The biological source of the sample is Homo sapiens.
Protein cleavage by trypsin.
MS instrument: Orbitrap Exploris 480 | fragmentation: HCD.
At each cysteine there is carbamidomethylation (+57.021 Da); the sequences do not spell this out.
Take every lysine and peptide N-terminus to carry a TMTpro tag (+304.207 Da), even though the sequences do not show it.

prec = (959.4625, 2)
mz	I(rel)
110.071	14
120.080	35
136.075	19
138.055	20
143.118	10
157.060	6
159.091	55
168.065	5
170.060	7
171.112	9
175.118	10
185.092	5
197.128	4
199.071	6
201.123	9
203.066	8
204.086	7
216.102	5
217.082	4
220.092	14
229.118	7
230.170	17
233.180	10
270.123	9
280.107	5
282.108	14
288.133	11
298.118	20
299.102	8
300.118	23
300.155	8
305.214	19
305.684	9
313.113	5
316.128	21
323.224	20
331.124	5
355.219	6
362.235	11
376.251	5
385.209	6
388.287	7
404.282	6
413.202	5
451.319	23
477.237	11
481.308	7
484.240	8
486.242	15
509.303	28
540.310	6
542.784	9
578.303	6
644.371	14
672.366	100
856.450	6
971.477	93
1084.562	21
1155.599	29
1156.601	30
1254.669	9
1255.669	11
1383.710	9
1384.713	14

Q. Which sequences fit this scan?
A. GFYPSDIAVEWESN
ID confidence: 0.99
Next best: none

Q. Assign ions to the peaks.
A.
* 120.080 = imm F
* 136.075 = imm Y
* 143.118 = AV-CO internal
* 159.091 = imm W
* 171.112 = AV internal
* 185.092 = PS internal
* 199.071 = ES-H2O internal
* 201.123 = DI-CO internal
* 203.066 = y2-NH3+
* 217.082 = ES internal
* 220.092 = y2+
* 229.118 = DI internal
* 282.108 = PSD-H2O internal
* 288.133 = EW-CO internal
* 298.118 = EW-H2O internal
* 300.118 = PSD internal
* 300.155 = DIA internal
* 305.214 = intact tag
* 316.128 = EW internal
* 331.124 = y3-H2O+
* 362.235 = b1+
* 413.202 = PSDI internal
* 481.308 = a2+
* 484.240 = PSDIA internal
* 509.303 = b2+
* 644.371 = a3+
* 672.366 = b3+
* 856.450 = b5+
* 971.477 = b6+
* 1084.562 = b7+
* 1155.599 = b8+
* 1156.601 = b8+ isotope
* 1254.669 = b9+
* 1255.669 = b9+ isotope
* 1383.710 = b10+
* 1384.713 = b10+ isotope

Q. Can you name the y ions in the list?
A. y2.